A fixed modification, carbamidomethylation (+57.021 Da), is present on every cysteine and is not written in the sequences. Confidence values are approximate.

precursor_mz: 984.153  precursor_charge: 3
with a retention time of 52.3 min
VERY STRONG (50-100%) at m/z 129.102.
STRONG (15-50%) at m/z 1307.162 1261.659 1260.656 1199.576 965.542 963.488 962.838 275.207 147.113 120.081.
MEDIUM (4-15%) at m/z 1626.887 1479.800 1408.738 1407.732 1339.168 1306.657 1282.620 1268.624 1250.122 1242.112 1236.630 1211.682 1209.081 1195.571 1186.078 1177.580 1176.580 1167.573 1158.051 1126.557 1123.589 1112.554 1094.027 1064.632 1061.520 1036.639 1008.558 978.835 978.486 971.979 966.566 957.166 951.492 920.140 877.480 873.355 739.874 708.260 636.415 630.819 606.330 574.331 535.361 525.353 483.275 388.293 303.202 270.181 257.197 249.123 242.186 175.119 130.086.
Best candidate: RLVRPEVDVM(+15.99)CTAFHDNEETFLKK (99%)
Modified residues: oxidation on M10
Chemical formula: C128H204N36O40S2
Matched intensity: 45%
Bonds covered: 12 of 23
Protein's organism: Homo sapiens
Order taken from the database: R1-R4, P5-D8, C11-T12, A13-F14, H15-D16, N17-E19
What each peak is: 120.081 = immonium F, 129.102 = y1-H2O, 130.086 = y1-NH3, 147.113 = y1, 257.197 = y2-H2O, 275.207 = y2, 303.202 = b5-NH3^2, 388.293 = y3, 483.275 = b8^2, 525.353 = b4, 535.361 = y4, 606.330 = b10^2, 630.819 = y10^2, 636.415 = y5, 739.874 = y12^2, 877.480 = y7-NH3, 965.542 = b8, 971.979 = b16^2, 978.486 = prec-NH3^3, 1064.632 = b9, 1158.051 = b19^2, 1282.620 = y21-H2O^2, 1408.738 = b12-CH4SO

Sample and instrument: Origin (species): Homo sapiens. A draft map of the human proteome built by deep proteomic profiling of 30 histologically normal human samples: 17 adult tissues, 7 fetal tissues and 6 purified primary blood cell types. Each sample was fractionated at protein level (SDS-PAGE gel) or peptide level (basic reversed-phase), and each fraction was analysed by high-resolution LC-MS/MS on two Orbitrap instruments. The sample: clinical group: histologically normal; time: fetal; material: gut; extract: basic reversed-phase peptide fractionation; method: basic reversed-phase fractionation, LTQ Orbitrap Elite; fraction: 23. Precursors were fragmented using HCD.